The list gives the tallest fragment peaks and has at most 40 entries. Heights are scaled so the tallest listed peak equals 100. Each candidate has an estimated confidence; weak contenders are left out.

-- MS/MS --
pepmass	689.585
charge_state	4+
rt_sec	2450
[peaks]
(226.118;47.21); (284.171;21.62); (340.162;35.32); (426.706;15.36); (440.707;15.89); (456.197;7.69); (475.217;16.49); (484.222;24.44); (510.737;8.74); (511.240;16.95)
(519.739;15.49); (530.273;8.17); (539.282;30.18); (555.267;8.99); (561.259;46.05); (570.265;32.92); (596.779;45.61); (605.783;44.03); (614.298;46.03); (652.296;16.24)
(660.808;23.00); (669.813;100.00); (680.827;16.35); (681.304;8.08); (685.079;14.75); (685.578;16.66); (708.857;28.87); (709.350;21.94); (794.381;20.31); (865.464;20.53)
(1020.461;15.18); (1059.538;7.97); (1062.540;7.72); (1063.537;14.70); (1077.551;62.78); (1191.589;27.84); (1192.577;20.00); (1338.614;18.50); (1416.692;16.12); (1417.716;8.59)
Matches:
1) GNFHVSTHSATAQPQNPDMTHVIHK picked at isotope +1, probability 85%
Molecular formula: C118H180N38O37S
Calculated mass: 2753.3092 Da
Intensity explained: 79%
Bonds covered: 12 of 24
Protein: Endoplasmic reticulum-Golgi intermediate compartment protein 1 (ERGIC1, Q969X5)
Observed mass: 2754.311 Da (M+1 peak)
Interpreted peaks:
284.171 y2
865.464 y7
1077.551 y9
539.282 y9^2
1191.589 y10
1416.692 y12
708.857 y12^2
456.197 b4
555.267 b5
440.707 b8^2
484.222 b9^2
519.739 b10^2
570.265 b11^2
605.783 b12^2
1338.614 b13
669.813 b13^2
1059.538 y9-18
530.273 y9-18^2
475.217 b9-18^2
1020.461 b10-18
510.737 b10-18^2
561.259 b11-18^2
596.779 b12-18^2
660.808 b13-18^2
685.079 p-17^4
226.118 internal-QP
340.162 internal-PQN
681.304 internal-PDMTHV
511.240 b10-18^2 iso1

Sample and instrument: The sample was obtained from Homo sapiens. The sample: strain: HCA2-hTert; material: primary fibroblasts; genotype: ATG7 knockout; treatment: heavy SILAC labeling (13C6 Arg, 13C6 Lys); time: 6 days of labeling; medium: SILAC MEM with 15% dialyzed FBS; setting: confluent quiescent culture. Dissociation method: HCD.